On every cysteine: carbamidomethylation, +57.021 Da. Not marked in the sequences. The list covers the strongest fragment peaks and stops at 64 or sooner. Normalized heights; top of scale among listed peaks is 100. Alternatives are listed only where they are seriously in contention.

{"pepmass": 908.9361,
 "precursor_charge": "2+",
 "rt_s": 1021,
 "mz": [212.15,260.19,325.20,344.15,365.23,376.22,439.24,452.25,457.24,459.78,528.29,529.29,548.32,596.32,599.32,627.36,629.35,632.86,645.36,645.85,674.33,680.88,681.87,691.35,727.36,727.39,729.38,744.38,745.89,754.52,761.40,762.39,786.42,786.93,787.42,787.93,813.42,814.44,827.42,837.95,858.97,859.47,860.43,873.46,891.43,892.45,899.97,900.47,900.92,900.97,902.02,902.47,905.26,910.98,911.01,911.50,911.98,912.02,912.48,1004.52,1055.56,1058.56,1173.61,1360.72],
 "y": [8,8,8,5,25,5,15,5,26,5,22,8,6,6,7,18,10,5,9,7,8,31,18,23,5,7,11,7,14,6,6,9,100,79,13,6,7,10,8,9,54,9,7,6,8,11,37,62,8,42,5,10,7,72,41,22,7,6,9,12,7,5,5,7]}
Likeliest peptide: SGTPNPHAELWVYSMK (almost certain, 99%)
PTMs: none
Formula: C82H121N21O24S
Theoretical neutral mass: 1815.8614 Da
Precursor error: -2.1 ppm
Intensity explained: 39%
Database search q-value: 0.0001
Source protein: Dipeptidyl aminopeptidase B (DAP2, P18962)
Precursor neutral mass: 1815.858 Da
Peak labels:
- y2-H2O, 260.19
- b4-H2O, 325.20
- y3, 365.23
- b5-H2O, 439.24
- b5, 457.24
- y4, 528.29
- y4 13C, 529.29
- y5, 627.36
- b12^2, 645.36
- b7-NH3, 674.33
- y11^2, 680.88
- b7, 691.35
- b8-H2O, 744.38
- b8, 762.39
- y13^2, 786.42
- y6, 813.42
- b9-H2O, 873.46
- b9, 891.43
- precursor-H2O^2, 899.97
- b10, 1004.52
- y8, 1055.56
- b11-NH3, 1173.61
- y11, 1360.72

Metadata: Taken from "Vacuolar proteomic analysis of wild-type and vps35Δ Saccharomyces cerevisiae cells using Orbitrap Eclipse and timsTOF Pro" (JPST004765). In terms of species, the sample is from Saccharomyces cerevisiae. Sample conditions: strain: BY4741; material: isolated vacuoles; genotype: vps35 deletion; time: stationary phase. Enzyme used for proteolysis: trypsin. Fragment masses are of low resolution, good to about 0.5 m/z.